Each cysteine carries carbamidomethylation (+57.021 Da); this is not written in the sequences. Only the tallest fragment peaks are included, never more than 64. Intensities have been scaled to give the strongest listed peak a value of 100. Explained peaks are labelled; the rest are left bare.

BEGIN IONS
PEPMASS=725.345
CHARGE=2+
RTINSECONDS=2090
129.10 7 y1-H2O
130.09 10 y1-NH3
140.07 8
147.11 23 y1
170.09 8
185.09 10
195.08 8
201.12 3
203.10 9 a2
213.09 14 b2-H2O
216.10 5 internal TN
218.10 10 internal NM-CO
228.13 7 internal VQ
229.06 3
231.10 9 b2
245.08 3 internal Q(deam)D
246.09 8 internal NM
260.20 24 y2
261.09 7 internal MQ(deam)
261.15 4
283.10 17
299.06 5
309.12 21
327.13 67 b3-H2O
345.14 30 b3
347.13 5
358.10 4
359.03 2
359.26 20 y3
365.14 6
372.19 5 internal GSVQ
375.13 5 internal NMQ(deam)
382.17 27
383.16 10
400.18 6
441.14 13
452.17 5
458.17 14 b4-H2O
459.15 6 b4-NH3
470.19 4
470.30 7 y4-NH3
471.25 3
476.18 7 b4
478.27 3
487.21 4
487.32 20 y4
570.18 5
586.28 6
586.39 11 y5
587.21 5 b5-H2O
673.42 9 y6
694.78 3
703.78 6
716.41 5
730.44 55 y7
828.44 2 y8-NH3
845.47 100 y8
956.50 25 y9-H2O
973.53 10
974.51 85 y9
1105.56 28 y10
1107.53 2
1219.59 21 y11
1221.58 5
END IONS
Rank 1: ETNMQ(deam)DGSVQVIK
Confidence: 99%
Modified residues: deamidation on Q5
Formula: C59H100N16O24S
Bonds covered: 11 of 12
Protein: Protein kintoun (DNAAF2, Q9NVR5)
Residues: 806-818

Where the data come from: The biological material was derived from Homo sapiens. Protein cleavage by trypsin. Fragmentation by HCD.